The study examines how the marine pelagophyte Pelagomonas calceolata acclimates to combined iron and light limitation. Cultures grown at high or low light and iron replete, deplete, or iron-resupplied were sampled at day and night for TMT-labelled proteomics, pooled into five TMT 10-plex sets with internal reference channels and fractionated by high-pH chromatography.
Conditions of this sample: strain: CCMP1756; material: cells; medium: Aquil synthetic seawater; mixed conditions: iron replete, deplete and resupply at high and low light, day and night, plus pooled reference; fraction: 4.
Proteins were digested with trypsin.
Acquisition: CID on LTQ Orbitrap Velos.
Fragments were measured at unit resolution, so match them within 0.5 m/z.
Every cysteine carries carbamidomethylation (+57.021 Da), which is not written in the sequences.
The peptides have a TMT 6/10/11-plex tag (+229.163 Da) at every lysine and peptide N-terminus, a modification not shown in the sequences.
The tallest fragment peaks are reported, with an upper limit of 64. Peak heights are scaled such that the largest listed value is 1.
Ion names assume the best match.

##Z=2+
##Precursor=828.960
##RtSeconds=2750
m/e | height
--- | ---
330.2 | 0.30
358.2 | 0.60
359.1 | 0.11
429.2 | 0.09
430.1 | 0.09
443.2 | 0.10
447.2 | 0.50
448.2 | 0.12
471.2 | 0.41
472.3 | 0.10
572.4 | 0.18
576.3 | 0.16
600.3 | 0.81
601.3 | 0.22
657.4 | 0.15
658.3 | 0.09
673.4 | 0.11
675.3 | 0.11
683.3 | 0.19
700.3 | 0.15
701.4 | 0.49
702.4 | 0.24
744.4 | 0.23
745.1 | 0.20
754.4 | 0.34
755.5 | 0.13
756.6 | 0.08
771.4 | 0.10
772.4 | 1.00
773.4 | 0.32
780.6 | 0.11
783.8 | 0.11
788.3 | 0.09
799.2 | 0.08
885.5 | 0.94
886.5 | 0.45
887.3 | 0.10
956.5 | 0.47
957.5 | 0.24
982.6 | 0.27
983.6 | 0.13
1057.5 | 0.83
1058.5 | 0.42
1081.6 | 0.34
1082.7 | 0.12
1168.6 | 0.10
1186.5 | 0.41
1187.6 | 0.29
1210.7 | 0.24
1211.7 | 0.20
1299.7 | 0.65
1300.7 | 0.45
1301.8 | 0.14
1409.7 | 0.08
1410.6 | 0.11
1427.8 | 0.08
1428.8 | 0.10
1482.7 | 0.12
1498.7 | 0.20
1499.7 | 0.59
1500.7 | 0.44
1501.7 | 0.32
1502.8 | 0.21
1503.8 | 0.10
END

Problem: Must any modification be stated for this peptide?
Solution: No modifications to list.

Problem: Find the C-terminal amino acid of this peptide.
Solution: Arginine, written R.

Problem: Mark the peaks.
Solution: a1 330.2 | b1 358.2 | b1 13C 359.1 | y4-H2O 429.2 | a2 or y8^2 443.2 | y4 447.2 | y4 13C 448.2 | b2 471.2 | b2 13C 472.3 | a3 572.4 | y5 576.3 | b3 600.3 | b3 13C 601.3 | y6-H2O 657.4 | a4 673.4 | y6 675.3 | b4-H2O 683.3 | b4 701.4 | b4 13C 702.4 | a5 744.4 | b5-H2O 754.4 | y7-NH3 771.4 | b5 772.4 | b5 13C 773.4 | y7 788.3 | y8 885.5 | y8 13C 886.5 | y9 956.5 | y9 13C 957.5 | b7 982.6 | b7 13C 983.6 | y10 1057.5 | y10 13C 1058.5 | b8 1081.6 | b8 13C 1082.7 | y11-H2O 1168.6 | y11 1186.5 | y11 13C 1187.6 | b9 1210.7 | b9 13C 1211.7 | y12 1299.7 | y12 13C 1300.7 | b12 1482.7

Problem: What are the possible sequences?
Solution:
  QLETAPIVEQGSR, 99%

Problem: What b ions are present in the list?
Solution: b1, b2, b3, b4, b5, b7, b8, b9 and b12.

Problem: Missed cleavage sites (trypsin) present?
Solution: None were missed.

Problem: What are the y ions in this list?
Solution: y4, y5, y6, y7, y8, y9, y10, y11 and y12.

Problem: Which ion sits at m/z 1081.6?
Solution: At m/z 1081.6 the ion is b8, which denotes the first 8 residues (QLETAPIV), charge 1+.